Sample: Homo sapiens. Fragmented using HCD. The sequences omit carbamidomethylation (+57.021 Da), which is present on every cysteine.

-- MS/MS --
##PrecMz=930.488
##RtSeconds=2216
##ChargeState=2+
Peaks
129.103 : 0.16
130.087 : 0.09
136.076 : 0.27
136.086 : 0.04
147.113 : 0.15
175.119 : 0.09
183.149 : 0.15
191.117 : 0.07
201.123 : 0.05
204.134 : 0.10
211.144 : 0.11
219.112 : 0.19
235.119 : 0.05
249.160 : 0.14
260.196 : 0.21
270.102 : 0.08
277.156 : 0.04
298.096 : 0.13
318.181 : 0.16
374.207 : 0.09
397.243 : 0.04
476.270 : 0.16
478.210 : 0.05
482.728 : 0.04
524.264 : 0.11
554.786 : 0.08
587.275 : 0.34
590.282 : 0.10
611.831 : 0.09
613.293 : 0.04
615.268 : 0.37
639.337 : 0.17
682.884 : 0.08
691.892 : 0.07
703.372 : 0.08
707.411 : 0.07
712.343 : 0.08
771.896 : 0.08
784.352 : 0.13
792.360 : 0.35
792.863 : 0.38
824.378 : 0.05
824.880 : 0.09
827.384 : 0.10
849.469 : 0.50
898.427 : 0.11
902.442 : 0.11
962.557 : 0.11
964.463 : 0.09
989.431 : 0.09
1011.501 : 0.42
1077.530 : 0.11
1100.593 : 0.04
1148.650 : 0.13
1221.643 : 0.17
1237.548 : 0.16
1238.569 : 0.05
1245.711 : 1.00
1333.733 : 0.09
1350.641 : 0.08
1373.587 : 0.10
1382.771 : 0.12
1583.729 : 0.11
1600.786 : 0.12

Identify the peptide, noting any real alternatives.
AFVCHPSVLPIYSELK [0.99]

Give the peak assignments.
129.103 is y1-18; 130.087 is y1-17; 136.076 is imm(Y); 147.113 is y1; 183.149 is LP-28 internal; 191.117 is a2; 211.144 is LP internal; 219.112 is b2; 235.119 is HP internal; 249.160 is IY-28 internal; 260.196 is y2; 270.102 is CH-28 internal; 277.156 is IY internal; 298.096 is CH internal; 318.181 is b3; 374.207 is PIY internal; 397.243 is PSVL internal; 476.270 is y4; 478.210 is b4; 554.786 is b10^2; 587.275 is a5; 590.282 is PIYSE internal; 615.268 is b5; 639.337 is y5; 682.884 is y12-18^2; 691.892 is y12^2; 771.896 is y13^2; 849.469 is y7; 898.427 is b8; 962.557 is y8; 1011.501 is b9; 1148.650 is y10; 1221.643 is b11; 1245.711 is y11; 1382.771 is y12; 1600.786 is b14

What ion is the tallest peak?
m/z 1245.711, ion y11, the last 11 residues (PSVLPIYSELK), charge 1+.

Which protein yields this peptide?
Sodium-coupled neutral amino acid symporter 1 (SLC38A1, Q9H2H9), residues 285 to 300.

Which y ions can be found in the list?
y1, y2, y4, y5, y7, y8, y10, y11, y12 and y13.